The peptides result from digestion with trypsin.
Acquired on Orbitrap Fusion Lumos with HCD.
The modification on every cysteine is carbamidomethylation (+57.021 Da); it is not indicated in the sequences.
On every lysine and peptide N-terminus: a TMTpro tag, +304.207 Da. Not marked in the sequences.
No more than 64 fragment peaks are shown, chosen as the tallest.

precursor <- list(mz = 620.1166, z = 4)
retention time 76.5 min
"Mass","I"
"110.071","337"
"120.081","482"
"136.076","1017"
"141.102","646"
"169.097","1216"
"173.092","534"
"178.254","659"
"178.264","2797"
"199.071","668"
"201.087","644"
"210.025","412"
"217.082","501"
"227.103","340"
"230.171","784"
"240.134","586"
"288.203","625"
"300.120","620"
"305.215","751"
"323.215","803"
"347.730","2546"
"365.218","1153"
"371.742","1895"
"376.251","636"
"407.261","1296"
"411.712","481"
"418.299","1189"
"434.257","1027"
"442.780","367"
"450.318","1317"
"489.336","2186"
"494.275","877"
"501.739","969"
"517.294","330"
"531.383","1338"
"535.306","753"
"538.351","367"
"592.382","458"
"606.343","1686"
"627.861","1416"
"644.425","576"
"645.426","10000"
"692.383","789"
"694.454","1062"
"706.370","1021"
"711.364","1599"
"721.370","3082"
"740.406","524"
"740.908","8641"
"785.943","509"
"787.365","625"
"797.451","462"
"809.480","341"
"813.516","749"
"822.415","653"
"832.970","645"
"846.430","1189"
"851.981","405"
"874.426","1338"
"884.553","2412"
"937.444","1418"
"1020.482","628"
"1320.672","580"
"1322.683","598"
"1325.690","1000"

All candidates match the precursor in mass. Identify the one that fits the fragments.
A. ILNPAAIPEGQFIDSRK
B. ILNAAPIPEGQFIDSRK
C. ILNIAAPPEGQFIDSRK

ILNPAAIPEGQFIDSRK, option A. b and y ion matches: 14 for A, 12 for B and 10 for C.

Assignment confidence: 0.99
Ion assignments: b3 (645.426) | y10++ (740.908) | y3++ (347.730) | b6 (884.553) | y8++ (627.861) | b2 (531.383) | int PA (169.097) | b1 (418.299) | y3 (694.454) | y10+++ (494.275) | y9++ (692.383) | cleaved tag (305.215) | b5 (813.516) | int PA-CO (141.102) | y12++ (832.970) | int PAA (240.134) | imm(F) (120.081) | y11++ (797.451) | y4 (809.480) | int PE (227.103)